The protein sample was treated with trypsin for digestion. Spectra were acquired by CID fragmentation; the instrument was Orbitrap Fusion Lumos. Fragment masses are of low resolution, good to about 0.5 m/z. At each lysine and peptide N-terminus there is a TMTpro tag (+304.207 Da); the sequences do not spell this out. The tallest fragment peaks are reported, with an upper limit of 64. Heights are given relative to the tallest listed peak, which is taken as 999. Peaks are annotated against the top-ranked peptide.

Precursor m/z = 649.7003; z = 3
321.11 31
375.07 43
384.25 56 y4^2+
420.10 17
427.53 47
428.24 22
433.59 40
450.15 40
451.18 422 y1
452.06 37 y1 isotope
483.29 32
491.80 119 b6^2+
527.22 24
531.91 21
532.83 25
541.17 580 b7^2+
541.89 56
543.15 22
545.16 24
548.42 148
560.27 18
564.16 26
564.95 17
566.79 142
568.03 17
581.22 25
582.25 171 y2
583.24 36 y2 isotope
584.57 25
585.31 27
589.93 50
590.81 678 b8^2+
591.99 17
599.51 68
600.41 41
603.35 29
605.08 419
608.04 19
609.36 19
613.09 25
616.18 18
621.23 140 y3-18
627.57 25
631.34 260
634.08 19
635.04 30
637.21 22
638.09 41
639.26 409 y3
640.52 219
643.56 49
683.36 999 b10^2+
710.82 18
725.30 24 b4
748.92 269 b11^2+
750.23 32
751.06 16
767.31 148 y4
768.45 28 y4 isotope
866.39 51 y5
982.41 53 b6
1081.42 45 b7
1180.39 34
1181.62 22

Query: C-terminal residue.
K (lysine).

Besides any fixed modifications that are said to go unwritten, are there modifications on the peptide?
Modifications to report: none.

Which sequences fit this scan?
YVSAEQVVQGMK
Posterior probability: 99%

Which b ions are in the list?
b4, b6, b7, b8, b10 and b11.

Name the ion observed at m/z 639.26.
Ion: y3. m/z: 639.26. Corresponds to the last 3 residues (GMK), charge 1+.

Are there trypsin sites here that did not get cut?
It has none.